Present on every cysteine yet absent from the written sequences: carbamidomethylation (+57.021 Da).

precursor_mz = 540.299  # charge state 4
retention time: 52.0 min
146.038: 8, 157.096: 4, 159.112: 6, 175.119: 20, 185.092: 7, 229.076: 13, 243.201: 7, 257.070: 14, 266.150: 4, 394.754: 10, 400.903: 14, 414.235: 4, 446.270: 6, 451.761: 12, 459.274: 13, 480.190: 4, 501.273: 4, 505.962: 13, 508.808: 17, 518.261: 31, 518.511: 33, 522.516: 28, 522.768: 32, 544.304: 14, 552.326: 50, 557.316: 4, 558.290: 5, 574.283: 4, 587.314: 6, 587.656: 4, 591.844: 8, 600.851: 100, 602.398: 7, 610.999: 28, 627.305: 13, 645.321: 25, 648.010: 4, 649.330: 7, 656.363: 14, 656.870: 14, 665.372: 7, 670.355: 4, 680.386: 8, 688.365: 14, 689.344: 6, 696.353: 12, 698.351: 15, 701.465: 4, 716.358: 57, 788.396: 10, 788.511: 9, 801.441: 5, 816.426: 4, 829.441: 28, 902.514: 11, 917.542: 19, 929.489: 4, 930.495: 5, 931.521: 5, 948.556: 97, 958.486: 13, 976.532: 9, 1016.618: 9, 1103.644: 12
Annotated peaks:
| m/z | ion |
|---|---|
| 175.12 | y(1)+ +R |
| 446.27 | y(4)+ +TGI |
| 602.40 | y(5)+ +K[Dimethyl] |
| 701.47 | y(6)+ +V |
| 394.75 | y(7)++ +S |
| 917.54 | y(8)+ +E |
| 459.27 | y(8)++ |
| 1016.62 | y(9)+ +V |
| 508.81 | y(9)++ |
| 1103.64 | y(10)+ +S |
| 552.33 | y(10)++ |
| 600.85 | y(11)++ +P |
| 400.90 | y(11)+++ |
| 665.37 | y(12)++ +E |
| 414.24 | b(4)+ |
| 558.29 | b(6)+ +SG |
| 645.32 | b(7)+ +S |
| 716.36 | b(8)+ +A |
| 829.44 | b(9)+ +L |
| 958.49 | b(10)+ +E |
| 591.84 | y(11)-H2O++ |
| 656.36 | y(12)-H2O++ |
| 627.31 | b(7)-H2O+ |
| 698.35 | b(8)-H2O+ |
| 688.37 | a(8)+ |
| 801.44 | a(9)+ |
| 930.50 | a(10)+ |
| 157.10 | internal-PS-CO |
| 185.09 | internal-PS |
| 656.87 | y(12)-H2O++ M+1 |
Best candidate: AADK[Dimethyl]SGSALEPSVESVK[Dimethyl]TGIR (probable)
PTMs: dimethylation on K4 and dimethylation on K17 | Elemental formula: C92H160N26O33 | Calculated monoisotopic mass: 2157.1641 Da | Intensity explained: 53% | Cleavages seen: 14 of 20 | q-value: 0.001 | Order not fixed by the main ion series: A1-K4, S5-G6, T18-I20

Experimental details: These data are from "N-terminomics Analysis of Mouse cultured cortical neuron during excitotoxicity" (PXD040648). Species: Mus musculus. Experimental condition: strain: C57BL/6; material: primary cortical neurons (embryonic, 7 days in vitro); medium: neurobasal medium with B27; extract: N-terminal peptide enrichment (TAILS); fraction: fraction 2. Digestion protease: trypsin. Tandem mass spectra were obtained on LTQ Orbitrap by means of HCD fragmentation.